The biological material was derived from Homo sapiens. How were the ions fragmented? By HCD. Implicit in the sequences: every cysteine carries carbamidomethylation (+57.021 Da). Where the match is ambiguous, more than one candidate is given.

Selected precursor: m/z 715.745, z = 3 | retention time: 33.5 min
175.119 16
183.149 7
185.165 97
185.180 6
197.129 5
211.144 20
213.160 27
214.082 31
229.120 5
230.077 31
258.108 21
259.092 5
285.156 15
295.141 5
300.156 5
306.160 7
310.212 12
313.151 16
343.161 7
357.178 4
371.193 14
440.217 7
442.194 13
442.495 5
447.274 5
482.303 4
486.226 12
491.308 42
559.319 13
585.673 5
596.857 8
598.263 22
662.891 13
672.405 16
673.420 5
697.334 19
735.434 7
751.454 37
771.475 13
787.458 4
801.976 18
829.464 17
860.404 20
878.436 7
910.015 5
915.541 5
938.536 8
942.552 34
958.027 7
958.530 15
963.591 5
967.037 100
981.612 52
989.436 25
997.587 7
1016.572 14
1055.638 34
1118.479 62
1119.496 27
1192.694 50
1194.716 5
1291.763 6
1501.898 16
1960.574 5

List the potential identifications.
LVGGSETPLVHIIIQHIYR
Conf.: near certain, 99%
Runners-up: none in contention

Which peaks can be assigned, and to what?
175.119 y1+
829.464 y6+
942.552 y7+
1055.638 y8+
1192.694 y9+
596.857 y9++
1291.763 y10+
1501.898 y12+
751.454 y12++
801.976 y13++
910.015 y15++
967.037 y17++
1016.572 y18++
213.160 b2+
958.027 y17-H2O++
958.530 y17-NH3++
185.165 a2+
183.149 internal-PL-CO
211.144 internal-PL
310.212 internal-PLV
447.274 internal-PLVH

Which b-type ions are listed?
b2.